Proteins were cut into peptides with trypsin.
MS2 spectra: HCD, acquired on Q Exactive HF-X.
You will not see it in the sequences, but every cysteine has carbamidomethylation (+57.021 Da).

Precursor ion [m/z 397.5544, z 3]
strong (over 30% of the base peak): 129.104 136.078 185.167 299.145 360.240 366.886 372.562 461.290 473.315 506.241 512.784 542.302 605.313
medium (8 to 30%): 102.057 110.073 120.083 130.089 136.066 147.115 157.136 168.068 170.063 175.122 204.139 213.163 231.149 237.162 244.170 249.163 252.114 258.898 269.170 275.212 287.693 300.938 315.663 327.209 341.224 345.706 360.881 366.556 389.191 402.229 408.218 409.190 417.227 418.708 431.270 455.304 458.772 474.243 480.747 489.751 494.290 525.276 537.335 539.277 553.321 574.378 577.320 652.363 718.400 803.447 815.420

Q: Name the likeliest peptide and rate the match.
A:
1. VIYYN[Deamidated]HRPK: 0.99

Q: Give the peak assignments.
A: imm. H (110.073), y1-H2O (129.104), y1-NH3 (130.089), imm. Y (136.078), y1 (147.115), a2 (185.167), b2 (213.163), y2 (244.170), y4++ (269.170), y6++ (408.218), b7++ (474.243), y7++ (489.751), y4 (537.335), y5 (652.363)